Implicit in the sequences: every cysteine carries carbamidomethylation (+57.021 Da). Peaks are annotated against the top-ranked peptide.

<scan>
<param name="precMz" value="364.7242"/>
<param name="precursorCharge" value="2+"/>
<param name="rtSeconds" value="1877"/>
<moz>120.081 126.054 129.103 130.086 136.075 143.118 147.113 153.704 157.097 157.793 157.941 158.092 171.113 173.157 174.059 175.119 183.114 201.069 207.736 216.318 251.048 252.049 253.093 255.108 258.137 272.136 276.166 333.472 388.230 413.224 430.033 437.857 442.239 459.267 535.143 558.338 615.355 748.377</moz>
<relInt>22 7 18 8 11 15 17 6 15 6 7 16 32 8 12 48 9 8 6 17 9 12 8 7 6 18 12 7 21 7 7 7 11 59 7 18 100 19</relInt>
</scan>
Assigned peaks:
129.103 → GV-CO internal
143.118 → a2
157.097 → GV internal
158.092 → y1-NH3
171.113 → b2
175.119 → y1
272.136 → y2-NH3
388.230 → y3
442.239 → y4-NH3
459.267 → y4
558.338 → y5
615.355 → y6
Peptide call: IGVAVNR
Match probability: 0.45
Not ruled out: LGVAVNR, 0.45
Mass alone cannot separate the I and L versions.
Measured neutral mass: 727.434 Da

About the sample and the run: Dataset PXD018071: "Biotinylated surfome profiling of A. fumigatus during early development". This sample is of Aspergillus fumigatus CEA10 origin. The sample: strain: CEA10; extract: SDS buffer extract. Protease used: trypsin. The peptides were measured on Q Exactive HF.